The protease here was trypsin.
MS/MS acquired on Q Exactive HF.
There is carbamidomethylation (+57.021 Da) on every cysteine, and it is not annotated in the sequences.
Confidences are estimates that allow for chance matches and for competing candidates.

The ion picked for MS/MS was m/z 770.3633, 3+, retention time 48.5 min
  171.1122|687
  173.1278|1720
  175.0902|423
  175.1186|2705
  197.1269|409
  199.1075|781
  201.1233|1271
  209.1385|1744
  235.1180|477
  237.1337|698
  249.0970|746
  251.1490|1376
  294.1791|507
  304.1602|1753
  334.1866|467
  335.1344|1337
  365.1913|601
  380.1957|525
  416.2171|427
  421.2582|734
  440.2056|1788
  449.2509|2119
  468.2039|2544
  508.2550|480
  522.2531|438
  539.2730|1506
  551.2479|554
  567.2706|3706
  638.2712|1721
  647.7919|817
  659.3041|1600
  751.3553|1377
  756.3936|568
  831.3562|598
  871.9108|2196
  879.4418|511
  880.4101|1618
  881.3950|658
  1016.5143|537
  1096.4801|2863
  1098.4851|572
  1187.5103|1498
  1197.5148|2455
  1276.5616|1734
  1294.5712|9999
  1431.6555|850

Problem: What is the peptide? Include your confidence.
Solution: MAQHVPTLHPTSEELSMGGMR
Est. probability: 99%

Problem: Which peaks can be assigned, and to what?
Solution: y1 175.1186; y5 551.2479; y6 638.2712; y7 751.3553; y8 880.4101; y10 1096.4801; y11 1197.5148; y12 1294.5712; y12²⁺ 647.7919; y13 1431.6555; y16²⁺ 871.9108; b4 468.2039; b5 567.2706; b9²⁺ 508.2550; y12-H2O 1276.5616; a2 175.0902; a4 440.2056; a5 539.2730; internal PT-CO 171.1122; internal LS-CO 173.1278; internal VP 197.1269; internal PT 199.1075; internal LS 201.1233; internal HV-CO 209.1385; internal HP 235.1180; internal HV 237.1337; internal LH 251.1490; internal HVP 334.1866; internal QHV 365.1913; internal PTLH 449.2509

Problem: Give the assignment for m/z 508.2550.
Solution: m/z 508.2550 = b9²⁺; the first 9 residues (MAQHVPTLH), charge 2+.

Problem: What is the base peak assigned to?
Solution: m/z 1294.5712 is labelled y12, which refers to the last 12 residues (PTSEELSMGGMR), charge 1+.

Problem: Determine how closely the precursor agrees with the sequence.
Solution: Compared with the calculated m/z (770.3660), the error amounts to -3.5 ppm.

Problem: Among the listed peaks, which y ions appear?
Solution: y1, y5, y6, y7, y8, y10, y11, y12, y13 and y16.